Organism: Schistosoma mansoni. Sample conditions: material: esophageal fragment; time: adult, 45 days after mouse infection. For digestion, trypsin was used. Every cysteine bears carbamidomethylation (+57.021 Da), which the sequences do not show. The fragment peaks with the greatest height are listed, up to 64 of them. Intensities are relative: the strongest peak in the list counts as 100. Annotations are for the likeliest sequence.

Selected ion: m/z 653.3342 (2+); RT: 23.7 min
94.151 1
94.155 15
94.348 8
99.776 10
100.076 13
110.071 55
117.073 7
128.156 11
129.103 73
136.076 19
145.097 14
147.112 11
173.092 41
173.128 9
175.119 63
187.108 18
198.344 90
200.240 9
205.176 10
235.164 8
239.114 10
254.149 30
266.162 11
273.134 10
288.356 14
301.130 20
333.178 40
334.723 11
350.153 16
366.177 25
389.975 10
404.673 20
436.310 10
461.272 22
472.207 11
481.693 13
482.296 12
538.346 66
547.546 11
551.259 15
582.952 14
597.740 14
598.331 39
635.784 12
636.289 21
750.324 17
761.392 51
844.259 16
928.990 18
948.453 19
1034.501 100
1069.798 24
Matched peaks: y1 +K = 147.112 | y3 +GE = 333.178 | y4 +K = 461.272 | y5 +H = 598.331 | y6 +Y = 761.392 | y8 +SW = 1034.501 | b2 +AT = 173.092 | y1-H2O = 129.103 | b3-H2O = 254.149 | a2 = 145.097 | Imm-H = 110.071 | Imm-Y = 136.076
ID: ATVSWYHKGEK
Confidence in the match: 0.99
Lower-ranked matches: -
PTMs: none; Elemental formula: C60H88N16O17; Precursor mass error: +1.9 ppm; Cleavages seen: 7 of 10